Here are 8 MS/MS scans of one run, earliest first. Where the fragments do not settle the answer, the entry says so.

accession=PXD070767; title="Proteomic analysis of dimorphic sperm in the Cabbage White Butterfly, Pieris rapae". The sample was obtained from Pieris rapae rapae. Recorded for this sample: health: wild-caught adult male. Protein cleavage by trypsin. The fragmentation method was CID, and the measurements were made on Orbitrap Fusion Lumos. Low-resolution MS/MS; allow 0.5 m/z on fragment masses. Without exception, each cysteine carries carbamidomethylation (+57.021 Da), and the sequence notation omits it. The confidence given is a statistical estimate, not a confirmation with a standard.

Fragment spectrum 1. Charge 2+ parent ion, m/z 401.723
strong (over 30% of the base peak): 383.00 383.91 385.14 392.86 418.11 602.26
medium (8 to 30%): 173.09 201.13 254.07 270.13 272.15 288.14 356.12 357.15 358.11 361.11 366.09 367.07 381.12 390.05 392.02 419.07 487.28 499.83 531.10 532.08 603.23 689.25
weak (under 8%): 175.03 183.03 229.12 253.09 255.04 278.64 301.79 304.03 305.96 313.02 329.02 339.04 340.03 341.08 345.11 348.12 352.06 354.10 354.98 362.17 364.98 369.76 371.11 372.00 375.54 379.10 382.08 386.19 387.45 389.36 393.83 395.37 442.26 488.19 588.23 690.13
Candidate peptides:
#1 LSALGGER (95%)
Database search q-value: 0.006; Observed mass: 801.431 Da
Interpreted peaks: y1 175.03 | y2 304.03 | y3 361.11 | y4 418.11 | y5 531.10 | y6 602.26 | y7 689.25 | b2 201.13 | b3 272.15 | b5 442.26 | b2-18 183.03 | b3-18 254.07 | a2 173.09 | a4 357.15 | p-18^2 392.86 | y4 isotope 419.07 | y5 isotope 532.08 | y6 isotope 603.23 | y7 isotope 690.13

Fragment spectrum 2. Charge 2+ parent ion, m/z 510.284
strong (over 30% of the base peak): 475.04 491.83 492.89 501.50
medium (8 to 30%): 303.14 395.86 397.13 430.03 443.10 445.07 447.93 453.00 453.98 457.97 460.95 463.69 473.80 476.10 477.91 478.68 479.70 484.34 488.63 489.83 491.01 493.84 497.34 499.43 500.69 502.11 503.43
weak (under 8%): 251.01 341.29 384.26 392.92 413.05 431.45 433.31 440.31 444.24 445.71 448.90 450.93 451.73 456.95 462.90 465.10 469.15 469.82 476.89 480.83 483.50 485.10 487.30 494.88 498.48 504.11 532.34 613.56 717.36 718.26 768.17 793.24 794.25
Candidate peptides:
#1 LLNFNDKR (45%)
#2 something else (55%)
Observed mass: 1018.553 Da
Interpreted peaks: y2 303.14 | y4 532.34 | b3 341.29 | b6 717.36 | p-18^2 501.50

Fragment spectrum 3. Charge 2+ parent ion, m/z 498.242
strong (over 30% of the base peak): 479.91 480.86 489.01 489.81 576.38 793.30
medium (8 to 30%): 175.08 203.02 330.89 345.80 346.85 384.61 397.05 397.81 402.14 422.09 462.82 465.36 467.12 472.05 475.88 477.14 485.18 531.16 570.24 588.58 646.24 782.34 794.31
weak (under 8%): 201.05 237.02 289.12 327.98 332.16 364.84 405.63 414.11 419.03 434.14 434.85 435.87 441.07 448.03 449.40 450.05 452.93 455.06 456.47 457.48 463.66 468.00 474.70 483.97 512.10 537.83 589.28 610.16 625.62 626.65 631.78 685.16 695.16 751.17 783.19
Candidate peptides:
#1 TTFDELNR (98%)
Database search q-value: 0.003; Observed mass: 994.469 Da
Interpreted peaks: y2 289.12 | y3 402.14 | y4 531.16 | y5 646.24 | y6 793.30 | y6^2 397.05 | b2 203.02 | b3-18 332.16 | y1 or a2 175.08 | p-18^2 489.01 | y6 isotope 794.31

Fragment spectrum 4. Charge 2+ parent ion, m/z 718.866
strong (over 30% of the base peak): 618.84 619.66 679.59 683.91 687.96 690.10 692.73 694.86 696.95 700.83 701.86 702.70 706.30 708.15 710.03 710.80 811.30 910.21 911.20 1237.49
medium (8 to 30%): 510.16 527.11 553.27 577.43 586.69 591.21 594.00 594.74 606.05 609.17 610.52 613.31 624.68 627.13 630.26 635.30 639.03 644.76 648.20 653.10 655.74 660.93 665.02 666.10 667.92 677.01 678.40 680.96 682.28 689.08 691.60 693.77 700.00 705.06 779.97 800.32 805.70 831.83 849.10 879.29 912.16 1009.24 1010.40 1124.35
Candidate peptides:
#1 TVLNVVEENYEK (90%)
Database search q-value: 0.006; Observed mass: 1435.717 Da
Interpreted peaks: y5 682.28 | y6 811.30 | y7 910.21 | y8 1009.24 | y10^2 618.84 | b5 527.11 | b5-17 510.16 | b6-17 609.17 | y4 or y9-18^2 553.27 | p-18^2 710.03 | y7 isotope 911.20

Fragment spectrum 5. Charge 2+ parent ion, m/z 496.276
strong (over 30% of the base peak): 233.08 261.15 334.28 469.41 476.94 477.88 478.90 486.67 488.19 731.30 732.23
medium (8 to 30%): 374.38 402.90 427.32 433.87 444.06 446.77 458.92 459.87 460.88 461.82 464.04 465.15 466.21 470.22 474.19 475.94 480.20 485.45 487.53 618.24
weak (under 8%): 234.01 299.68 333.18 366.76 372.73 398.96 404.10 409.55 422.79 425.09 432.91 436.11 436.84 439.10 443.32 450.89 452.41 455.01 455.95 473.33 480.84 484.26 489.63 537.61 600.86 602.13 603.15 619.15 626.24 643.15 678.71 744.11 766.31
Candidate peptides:
#1 FIIDELNK (75%)
#2 something else (25%)
Observed mass: 990.537 Da
Interpreted peaks: y6 731.30 | a2 233.08 | y2 or b2 261.15 | y3 or b3 374.38 | y5 or b5 618.24 | p-17^2 488.19 | y6 isotope 732.23

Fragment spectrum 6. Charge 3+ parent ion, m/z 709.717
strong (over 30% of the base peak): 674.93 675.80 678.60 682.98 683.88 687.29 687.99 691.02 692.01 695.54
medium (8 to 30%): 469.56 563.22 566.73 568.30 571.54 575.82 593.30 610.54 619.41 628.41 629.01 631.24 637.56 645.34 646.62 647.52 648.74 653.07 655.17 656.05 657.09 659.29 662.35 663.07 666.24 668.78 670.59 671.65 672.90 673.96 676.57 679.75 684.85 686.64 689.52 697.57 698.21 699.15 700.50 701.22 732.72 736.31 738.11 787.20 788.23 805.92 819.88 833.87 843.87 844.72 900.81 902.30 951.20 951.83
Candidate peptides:
#1 LLTLIVTGARDEEAGVDQAR (70%)
#2 something else (30%)
Observed mass: 2126.129 Da
Interpreted peaks: y6 645.34 | y13^2 687.29 | y14^2 738.11 | y18^2 951.20

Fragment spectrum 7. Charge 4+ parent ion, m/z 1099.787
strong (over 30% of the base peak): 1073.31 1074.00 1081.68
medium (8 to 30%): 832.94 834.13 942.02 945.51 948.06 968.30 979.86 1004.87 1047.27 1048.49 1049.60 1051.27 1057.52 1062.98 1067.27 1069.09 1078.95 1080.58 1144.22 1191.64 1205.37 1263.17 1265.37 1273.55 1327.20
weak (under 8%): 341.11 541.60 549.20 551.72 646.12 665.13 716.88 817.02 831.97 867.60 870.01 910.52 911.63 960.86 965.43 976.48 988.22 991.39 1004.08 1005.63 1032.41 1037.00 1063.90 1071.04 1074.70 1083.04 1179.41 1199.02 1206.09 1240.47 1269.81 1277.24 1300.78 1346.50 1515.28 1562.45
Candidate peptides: not identified
Observed mass: 4395.119 Da

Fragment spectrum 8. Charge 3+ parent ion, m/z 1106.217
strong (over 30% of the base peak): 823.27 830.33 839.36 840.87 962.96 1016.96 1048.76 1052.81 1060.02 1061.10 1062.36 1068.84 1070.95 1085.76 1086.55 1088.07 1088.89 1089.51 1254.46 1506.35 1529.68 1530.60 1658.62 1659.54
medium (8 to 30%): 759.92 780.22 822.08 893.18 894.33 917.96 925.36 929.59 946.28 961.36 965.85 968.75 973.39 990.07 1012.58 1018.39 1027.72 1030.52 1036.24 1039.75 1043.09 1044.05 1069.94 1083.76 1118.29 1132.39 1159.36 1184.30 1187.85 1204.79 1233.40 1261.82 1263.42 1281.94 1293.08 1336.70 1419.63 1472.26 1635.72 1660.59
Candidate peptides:
#1 [Gln->pyro-Glu]-QATPASIAAIAMAHVIEPAAWTADDVDETVIR (50%)
#2 something else (50%)
Observed mass: 3315.629 Da
Interpreted peaks: y8 946.28 | y10 1132.39 | y11 1233.40 | y12 1419.63 | y15 1658.62 | y16^2 894.33 | y19^2 1068.84 | b16 1529.68 | b26^2 1293.08 | b11-17 961.36 | y15 isotope 1659.54